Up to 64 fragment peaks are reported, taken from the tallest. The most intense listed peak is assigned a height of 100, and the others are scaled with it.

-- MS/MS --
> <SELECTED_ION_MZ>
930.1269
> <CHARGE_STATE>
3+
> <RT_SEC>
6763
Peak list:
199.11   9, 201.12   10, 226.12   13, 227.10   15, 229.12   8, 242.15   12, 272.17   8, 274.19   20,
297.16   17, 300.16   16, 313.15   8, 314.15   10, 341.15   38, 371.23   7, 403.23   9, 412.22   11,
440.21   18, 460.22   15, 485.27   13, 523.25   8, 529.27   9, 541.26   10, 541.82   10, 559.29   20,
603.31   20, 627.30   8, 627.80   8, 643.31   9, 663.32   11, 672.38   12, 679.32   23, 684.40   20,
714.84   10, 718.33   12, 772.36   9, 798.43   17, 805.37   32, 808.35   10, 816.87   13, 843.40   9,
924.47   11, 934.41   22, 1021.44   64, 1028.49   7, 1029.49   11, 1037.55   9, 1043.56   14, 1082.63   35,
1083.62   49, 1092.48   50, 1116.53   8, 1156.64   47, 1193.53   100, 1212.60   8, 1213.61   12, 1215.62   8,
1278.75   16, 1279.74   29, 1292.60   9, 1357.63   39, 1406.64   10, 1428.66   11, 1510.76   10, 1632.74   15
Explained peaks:
403.23  y3 +VER
603.31  y5 +AE
718.33  y6 +D
805.37  y7 +S
934.41  y8 +E
1021.44  y9 +S
1092.48  y10 +A
1193.53  y11 +T
1292.60  y12 +V
1406.64  y13 +N
1632.74  y15 +PE
816.87  y15++
460.22  b4
559.29  b5 +V
672.38  b6 +I
1043.56  b9 +KEN
1156.64  b10 +L
798.43  b14++
808.35  y15-NH3++
314.15  b3-H2O
199.11  internal PE-CO
201.12  internal SL
227.10  internal PE
229.12  internal EV
242.15  internal LQ
300.16  internal AEV
341.15  internal PEN
371.23  internal IKE
440.21  internal PENV
485.27  internal IKEN
541.26  internal PENVT
Peptide: MSLQVIKENLPENVTASESDAEVER
Confidence: 99%
PTMs: none | Formula: C116H194N32O45S | Theoretical neutral mass: 2787.3597 Da | Error: -0.3 ppm | Share of listed intensity explained: 58% | Backbone bonds with an ion: 15 of 24 | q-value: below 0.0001 | Protein: NACHT, LRR and PYD domains-containing protein 2 (NLRP2, Q9NX02) | Protein positions: 653-677 | Protein's organism: Homo sapiens
Likely also present: EMTLLSSQSSSLVAPSGSVSAENPEQR, 3+, precursor 931.12. Ions: y4 529.27, y5 643.31, y6 772.36, y7 843.40, y10 1116.53, y13 1357.63, y14 1428.66

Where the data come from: Organisms in this study: Homo sapiens and Mus musculus. The proteins were cleaved with trypsin. The data come from Q Exactive.